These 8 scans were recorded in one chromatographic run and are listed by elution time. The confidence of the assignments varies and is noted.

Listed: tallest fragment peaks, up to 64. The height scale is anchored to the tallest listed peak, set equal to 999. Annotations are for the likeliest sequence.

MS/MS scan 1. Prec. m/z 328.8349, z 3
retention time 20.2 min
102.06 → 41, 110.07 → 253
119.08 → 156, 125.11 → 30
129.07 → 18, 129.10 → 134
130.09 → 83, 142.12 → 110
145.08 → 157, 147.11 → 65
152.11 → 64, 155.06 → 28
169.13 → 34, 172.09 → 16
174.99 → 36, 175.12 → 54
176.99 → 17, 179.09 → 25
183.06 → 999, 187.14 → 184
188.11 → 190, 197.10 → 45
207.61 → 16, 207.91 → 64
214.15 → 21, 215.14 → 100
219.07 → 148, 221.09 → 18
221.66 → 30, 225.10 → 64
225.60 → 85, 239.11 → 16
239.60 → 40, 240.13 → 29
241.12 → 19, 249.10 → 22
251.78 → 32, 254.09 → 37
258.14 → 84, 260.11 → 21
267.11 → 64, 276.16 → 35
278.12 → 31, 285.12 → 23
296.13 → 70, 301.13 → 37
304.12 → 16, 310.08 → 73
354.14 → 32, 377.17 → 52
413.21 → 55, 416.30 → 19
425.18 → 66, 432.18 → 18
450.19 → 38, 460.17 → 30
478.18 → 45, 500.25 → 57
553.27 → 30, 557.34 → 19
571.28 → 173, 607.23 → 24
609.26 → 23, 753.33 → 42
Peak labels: none
Assignment: no peptide assigned
Observed mass: 983.483 Da

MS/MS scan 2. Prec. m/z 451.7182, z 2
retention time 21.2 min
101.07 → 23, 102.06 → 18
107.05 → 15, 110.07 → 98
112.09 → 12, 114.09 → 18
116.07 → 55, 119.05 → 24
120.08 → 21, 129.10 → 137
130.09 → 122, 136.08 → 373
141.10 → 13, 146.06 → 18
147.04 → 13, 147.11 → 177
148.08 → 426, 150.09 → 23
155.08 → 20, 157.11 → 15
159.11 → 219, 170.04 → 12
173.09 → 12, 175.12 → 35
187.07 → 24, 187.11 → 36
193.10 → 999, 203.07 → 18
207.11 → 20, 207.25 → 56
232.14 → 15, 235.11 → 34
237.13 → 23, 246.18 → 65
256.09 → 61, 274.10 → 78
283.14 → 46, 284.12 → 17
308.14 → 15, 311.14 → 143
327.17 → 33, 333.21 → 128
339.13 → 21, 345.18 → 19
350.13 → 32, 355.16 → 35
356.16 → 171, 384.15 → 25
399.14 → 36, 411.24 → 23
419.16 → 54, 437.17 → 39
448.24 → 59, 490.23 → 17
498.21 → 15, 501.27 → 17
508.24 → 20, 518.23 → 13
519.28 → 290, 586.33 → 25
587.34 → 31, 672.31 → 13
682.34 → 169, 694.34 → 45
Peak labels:
* 147.11 = y1 +K
* 246.18 = y2 +V
* 333.21 = y3 +S
* 448.24 = y4 +D
* 519.28 = y5 +A
* 682.34 = y6 +Y
* 384.15 = b2 +(cam)-YY
* 129.10 = y1-H2O
* 130.09 = y1-NH3
* 501.27 = y5-H2O
* 193.10 = a1
* 356.16 = a2
* 159.11 = internal-SV-CO
* 187.07 = internal-AD
* 187.11 = internal-SV
* 203.07 = internal-DS
* 207.11 = internal-YA-CO
* 235.11 = internal-YA
* 256.09 = internal-ADS-H2O
* 274.10 = internal-ADS
* 350.13 = internal-YAD
* 437.17 = internal-YADS
* 136.08 = Y immonium
Assignment: (cam)-YYADSVK 85%
Elemental formula: C41H59N9O14
Error: +4.1 ppm
Share of listed intensity explained: 68%
Observed mass: 901.422 Da

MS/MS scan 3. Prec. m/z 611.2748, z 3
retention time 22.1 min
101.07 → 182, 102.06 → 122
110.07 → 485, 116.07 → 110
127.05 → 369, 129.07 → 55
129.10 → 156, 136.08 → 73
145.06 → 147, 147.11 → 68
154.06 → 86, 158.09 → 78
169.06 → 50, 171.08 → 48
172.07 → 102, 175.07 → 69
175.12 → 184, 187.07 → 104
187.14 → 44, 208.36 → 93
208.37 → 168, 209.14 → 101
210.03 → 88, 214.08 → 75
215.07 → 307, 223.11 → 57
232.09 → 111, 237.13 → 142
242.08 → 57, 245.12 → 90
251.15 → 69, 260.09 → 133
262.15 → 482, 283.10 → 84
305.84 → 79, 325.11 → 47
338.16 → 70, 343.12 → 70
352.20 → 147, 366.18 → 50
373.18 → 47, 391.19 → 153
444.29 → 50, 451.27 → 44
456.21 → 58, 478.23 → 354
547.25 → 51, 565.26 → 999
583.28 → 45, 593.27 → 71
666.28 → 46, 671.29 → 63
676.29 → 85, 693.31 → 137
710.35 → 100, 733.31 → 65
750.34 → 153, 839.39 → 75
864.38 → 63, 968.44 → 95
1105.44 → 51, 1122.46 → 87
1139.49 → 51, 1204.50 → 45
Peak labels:
* 175.12 = y1 +R
* 262.15 = y2 +S
* 391.19 = y3 +E
* 478.23 = y4 +S
* 565.26 = y5 +S
* 693.31 = y6 +Q
* 750.34 = y7 +G
* 864.38 = y8 +N
* 1122.46 = y10 +EE
* 260.09 = b2 +(cam)-DS
* 710.35 = b6
* 839.39 = b7 +E
* 968.44 = b8 +E
* 1139.49 = b10 +NG
* 158.09 = y1-NH3
* 245.12 = y2-NH3
* 373.18 = y3-H2O
* 547.25 = y5-H2O
* 676.29 = y6-NH3
* 338.16 = y6-H2O++
* 733.31 = y7-NH3
* 1105.44 = y10-NH3
* 1204.50 = y11-NH3
* 671.29 = y12-NH3++
* 242.08 = b2-H2O
* 343.12 = b3-H2O
* 456.21 = b4-H2O
* 593.27 = b5-H2O
* 145.06 = a1
* 232.09 = a2
* 172.07 = internal-NG
* 175.07 = internal-SS
* 209.14 = internal-HV-CO
* 237.13 = internal-HV
* 251.15 = internal-IH
* 352.20 = internal-TIH
* 366.18 = internal-HVE
* 451.27 = internal-TIHV
* 101.07 = Q immonium
* 102.06 = E immonium
* 110.07 = H immonium
Assignment: (cam)-DSTIHVEENGQSSESR 70%
Observed mass: 1830.803 Da

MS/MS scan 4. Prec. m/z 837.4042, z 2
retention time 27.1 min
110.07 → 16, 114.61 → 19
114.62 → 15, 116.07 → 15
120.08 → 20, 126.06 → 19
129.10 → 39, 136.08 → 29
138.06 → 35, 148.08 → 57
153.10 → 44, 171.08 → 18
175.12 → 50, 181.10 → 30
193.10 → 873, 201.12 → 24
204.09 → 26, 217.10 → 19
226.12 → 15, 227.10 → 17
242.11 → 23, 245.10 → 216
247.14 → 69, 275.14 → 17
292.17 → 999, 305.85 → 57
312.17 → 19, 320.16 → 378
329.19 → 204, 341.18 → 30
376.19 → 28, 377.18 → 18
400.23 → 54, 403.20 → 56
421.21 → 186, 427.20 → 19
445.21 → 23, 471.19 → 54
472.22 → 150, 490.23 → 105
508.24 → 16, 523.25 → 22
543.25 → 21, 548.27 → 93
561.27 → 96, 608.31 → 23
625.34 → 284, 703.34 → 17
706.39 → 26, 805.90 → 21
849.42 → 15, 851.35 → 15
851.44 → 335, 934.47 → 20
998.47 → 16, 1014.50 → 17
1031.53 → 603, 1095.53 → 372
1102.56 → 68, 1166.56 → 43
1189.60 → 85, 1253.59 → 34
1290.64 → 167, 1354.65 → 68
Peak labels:
* 175.12 = y1 +R
* 329.19 = y3 +PG
* 400.23 = y4 +A
* 625.34 = y6 +PQ
* 851.44 = y8 +PE
* 998.47 = y9 +M(ox)
* 1095.53 = y10 +P
* 548.27 = y10++
* 1166.56 = y11 +A
* 1253.59 = y12 +S
* 1354.65 = y13 +T
* 320.16 = b2 +(cam)-YV
* 421.21 = b3 +T
* 508.24 = b4 +S
* 312.17 = y3-NH3
* 608.31 = y6-NH3
* 934.47 = y9-CH4SO
* 1031.53 = y10-CH4SO
* 1102.56 = y11-CH4SO
* 1189.60 = y12-CH4SO
* 1290.64 = y13-CH4SO
* 403.20 = b3-H2O
* 490.23 = b4-H2O
* 561.27 = b5-H2O
* 193.10 = a1
* 292.17 = a2
* 201.12 = internal-VT
* 217.10 = internal-PM(ox)-CO
* 226.12 = internal-PQ
* 227.10 = internal-PE
* 245.10 = internal-PM(ox)
* 471.19 = internal-PM(ox)PE
* 523.25 = internal-PEPQA
* 136.08 = Y immonium
Assignment: (cam)-YVTSAPM(ox)PEPQAPGR 70%
Observed mass: 1672.794 Da

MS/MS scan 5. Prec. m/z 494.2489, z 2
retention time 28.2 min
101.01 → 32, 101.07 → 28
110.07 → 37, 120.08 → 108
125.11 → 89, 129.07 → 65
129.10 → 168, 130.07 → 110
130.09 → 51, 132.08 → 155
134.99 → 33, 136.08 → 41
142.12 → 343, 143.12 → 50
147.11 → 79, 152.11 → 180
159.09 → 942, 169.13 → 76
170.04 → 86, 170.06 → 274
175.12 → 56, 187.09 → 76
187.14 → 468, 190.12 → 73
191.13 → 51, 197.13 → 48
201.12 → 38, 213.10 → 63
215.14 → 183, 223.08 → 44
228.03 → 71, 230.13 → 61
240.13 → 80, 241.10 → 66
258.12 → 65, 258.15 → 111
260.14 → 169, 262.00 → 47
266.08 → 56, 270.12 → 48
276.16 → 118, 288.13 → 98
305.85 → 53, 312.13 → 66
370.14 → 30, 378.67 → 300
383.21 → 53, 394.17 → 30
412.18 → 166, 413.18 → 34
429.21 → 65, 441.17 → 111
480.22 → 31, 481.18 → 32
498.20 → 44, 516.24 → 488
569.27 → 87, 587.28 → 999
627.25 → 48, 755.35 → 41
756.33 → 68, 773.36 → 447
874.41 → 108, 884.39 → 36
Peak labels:
* 147.11 = y1 +K
* 276.16 = y2 +E
* 429.21 = y3 +H(ox)
* 516.24 = y4 +S
* 587.28 = y5 +A
* 773.36 = y6 +W
* 874.41 = y7 +T
* 215.14 = b2 +LT
* 129.10 = y1-H2O
* 130.09 = y1-NH3
* 258.15 = y2-H2O
* 412.18 = y3-NH3
* 569.27 = y5-H2O
* 755.35 = y6-H2O
* 756.33 = y6-NH3
* 378.67 = y6-NH3++
* 197.13 = b2-H2O
* 383.21 = b3-H2O
* 187.14 = a2
* 230.13 = internal-WA-CO
* 258.12 = internal-WA
* 260.14 = internal-TW-CO
* 270.12 = internal-TW-H2O
* 288.13 = internal-TW
* 312.13 = internal-ASH(ox)
* 370.14 = internal-SH(ox)E
* 441.17 = internal-ASH(ox)E
* 110.07 = H immonium
* 159.09 = W immonium
Assignment: LTWASH(ox)EK 90%
Elemental formula: C44H66N12O14
Error: +1.1 ppm
Share of listed intensity explained: 68%
Observed mass: 986.483 Da

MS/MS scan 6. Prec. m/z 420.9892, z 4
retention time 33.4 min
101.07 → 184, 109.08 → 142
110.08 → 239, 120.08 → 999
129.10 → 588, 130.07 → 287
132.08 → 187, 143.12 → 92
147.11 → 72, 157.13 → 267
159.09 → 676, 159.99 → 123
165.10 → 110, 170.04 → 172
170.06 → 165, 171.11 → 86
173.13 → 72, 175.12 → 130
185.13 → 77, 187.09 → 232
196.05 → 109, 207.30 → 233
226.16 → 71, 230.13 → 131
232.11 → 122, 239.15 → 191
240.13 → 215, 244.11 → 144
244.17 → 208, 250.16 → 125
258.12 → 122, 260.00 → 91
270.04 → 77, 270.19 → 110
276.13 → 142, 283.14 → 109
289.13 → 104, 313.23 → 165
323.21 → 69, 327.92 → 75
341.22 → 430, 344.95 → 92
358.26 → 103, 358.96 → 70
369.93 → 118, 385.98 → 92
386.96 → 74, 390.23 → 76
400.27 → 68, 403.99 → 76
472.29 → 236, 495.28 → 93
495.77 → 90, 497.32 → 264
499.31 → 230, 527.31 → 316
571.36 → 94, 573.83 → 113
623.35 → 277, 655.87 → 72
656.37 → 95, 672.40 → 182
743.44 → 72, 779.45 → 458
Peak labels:
* 147.11 = y1 +K
* 244.17 = y2 +P
* 341.22 = y3 +P
* 171.11 = y3++
* 623.35 = y6 +PGQ
* 270.19 = b2 +RL
* 527.31 = b4 +AW
* 129.10 = y1-H2O
* 226.16 = y2-H2O
* 323.21 = y3-H2O
* 495.77 = y9-NH3++
* 656.37 = b5-H2O
* 313.23 = a3
* 499.31 = a4
* 283.14 = internal-PGQ
* 101.07 = Q immonium
* 120.08 = F immonium
* 159.09 = W immonium
Assignment: RLAWFQQKPGQPPK 85%
Elemental formula: C79H121N23O18
Error: +1.0 ppm
Share of listed intensity explained: 42%
Observed mass: 1679.928 Da
Specificity: one end was not made by the enzyme

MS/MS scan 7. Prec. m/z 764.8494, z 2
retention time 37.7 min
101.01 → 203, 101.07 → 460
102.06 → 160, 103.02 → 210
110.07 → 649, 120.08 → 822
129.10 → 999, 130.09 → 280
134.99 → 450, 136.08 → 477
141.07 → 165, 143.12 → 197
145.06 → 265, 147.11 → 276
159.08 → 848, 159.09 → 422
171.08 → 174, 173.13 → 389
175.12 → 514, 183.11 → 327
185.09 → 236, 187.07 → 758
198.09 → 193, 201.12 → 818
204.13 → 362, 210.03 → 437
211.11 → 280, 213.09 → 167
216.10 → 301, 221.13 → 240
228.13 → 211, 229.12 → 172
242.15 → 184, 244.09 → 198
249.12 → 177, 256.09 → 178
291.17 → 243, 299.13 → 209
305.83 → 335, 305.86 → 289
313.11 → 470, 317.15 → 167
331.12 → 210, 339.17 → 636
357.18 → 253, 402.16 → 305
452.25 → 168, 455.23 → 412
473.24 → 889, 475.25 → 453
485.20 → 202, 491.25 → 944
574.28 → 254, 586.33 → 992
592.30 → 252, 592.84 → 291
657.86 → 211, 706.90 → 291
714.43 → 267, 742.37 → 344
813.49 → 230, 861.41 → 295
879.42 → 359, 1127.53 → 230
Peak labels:
* 147.11 = y1 +K
* 204.13 = y2 +G
* 291.17 = y3 +S
* 491.25 = y5 +P(ox)S
* 592.30 = y6 +T
* 879.42 = y8 +TW
* 1127.53 = y10 +TF
* 187.07 = b2 +DA
* 331.12 = b4 +SG
* 402.16 = b5 +A
* 129.10 = y1-H2O
* 130.09 = y1-NH3
* 473.24 = y5-H2O
* 574.28 = y6-H2O
* 861.41 = y8-H2O
* 256.09 = b3-H2O
* 313.11 = b4-H2O
* 485.20 = b6-H2O
* 159.08 = a2
* 198.09 = internal-ASG-H2O
* 216.10 = internal-ASG
* 317.15 = internal-SGAT
* 120.08 = F immonium
* 159.09 = W immonium
Assignment: DASGATFTWTP(ox)SSGK 70%
Observed mass: 1527.684 Da

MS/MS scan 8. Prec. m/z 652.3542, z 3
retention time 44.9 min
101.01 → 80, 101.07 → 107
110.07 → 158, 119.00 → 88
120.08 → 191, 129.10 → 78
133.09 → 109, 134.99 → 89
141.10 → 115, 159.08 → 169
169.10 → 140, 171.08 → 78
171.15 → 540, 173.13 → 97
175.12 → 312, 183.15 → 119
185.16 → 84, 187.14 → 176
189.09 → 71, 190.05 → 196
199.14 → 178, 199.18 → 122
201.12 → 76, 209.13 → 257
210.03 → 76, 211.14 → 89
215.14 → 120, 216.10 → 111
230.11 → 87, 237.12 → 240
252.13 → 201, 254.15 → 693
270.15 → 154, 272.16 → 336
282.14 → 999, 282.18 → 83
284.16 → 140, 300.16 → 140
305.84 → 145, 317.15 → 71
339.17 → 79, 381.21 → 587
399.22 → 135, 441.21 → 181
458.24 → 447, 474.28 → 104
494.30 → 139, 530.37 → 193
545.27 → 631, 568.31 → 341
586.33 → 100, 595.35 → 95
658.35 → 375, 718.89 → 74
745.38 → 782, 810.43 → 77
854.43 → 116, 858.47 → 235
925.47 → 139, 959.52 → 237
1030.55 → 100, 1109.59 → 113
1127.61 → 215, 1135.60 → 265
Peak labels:
* 175.12 = y1 +R
* 458.24 = y4 +PGE
* 545.27 = y5 +S
* 658.35 = y6 +L
* 745.38 = y7 +S
* 858.47 = y8 +L
* 959.52 = y9 +T
* 1030.55 = y10 +A
* 1127.61 = y11 +P
* 300.16 = b3 +GEI
* 399.22 = b4 +V
* 441.21 = y4-NH3
* 1109.59 = y11-H2O
* 282.14 = b3-H2O
* 381.21 = b4-H2O
* 494.30 = b5-H2O
* 595.35 = b6-H2O
* 810.43 = b8-H2O
* 159.08 = a2
* 272.16 = a3
* 141.10 = internal-PA-CO
* 169.10 = internal-PA
* 173.13 = internal-LS-CO
* 187.14 = internal-LT-CO
* 201.12 = internal-LS
* 215.14 = internal-LT
* 216.10 = internal-QS
* 230.11 = internal-TQ
* 252.13 = internal-PAT-H2O
* 270.15 = internal-PAT
* 317.15 = internal-TQS
* 101.07 = Q immonium
Assignment: GEIVLTQSPATLSLSPGER 95%
Elemental formula: C84H143N23O30
Error: +1.9 ppm
Share of listed intensity explained: 59%
Observed mass: 1954.041 Da
Specificity: one end was not made by the enzyme

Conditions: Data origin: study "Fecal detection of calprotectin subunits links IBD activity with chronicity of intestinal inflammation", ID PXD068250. The sample material stems from Homo sapiens. The enzyme used for digestion was trypsin. MS instrument: Orbitrap Eclipse | fragmentation: HCD.